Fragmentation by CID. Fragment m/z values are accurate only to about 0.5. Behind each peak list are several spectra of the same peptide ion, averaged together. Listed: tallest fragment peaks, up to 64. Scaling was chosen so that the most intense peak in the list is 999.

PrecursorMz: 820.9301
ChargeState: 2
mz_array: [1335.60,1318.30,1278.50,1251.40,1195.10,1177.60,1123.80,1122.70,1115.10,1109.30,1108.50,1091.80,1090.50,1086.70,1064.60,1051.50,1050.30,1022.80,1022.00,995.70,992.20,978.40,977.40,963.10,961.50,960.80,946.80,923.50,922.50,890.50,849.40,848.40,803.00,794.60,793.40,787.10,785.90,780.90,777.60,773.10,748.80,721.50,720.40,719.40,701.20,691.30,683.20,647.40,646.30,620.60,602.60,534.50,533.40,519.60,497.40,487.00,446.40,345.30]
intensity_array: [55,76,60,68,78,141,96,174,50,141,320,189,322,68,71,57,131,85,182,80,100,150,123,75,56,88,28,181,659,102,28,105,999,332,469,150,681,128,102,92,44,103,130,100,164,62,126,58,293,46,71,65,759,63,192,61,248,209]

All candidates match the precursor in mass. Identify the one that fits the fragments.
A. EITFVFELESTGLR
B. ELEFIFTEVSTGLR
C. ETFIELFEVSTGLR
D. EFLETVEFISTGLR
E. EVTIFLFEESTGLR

Choose D, EFLETVEFISTGLR. Series b and y, matched ions: 6 for A, 7 for B, 7 for C, 17 for D and 6 for E.

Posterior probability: 0.99
Fragment assignments:
y3: 345.30
y4: 446.40
y5: 533.40
y6: 646.30
y7: 793.40
y8: 922.50
y10: 1122.70
y12^2+: 683.20
b5: 620.60
b6: 719.40
b7: 848.40
b8: 995.70
b9: 1108.50
b8-18: 977.40
b9-18: 1090.50
b10-18: 1177.60
b11-18: 1278.50
b12-18: 1335.60
a6: 691.30
y5 M+1: 534.50
y6 M+1: 647.40
b7 M+1: 849.40
y8 M+1: 923.50
b9 M+1: 1109.30
y10 M+1: 1123.80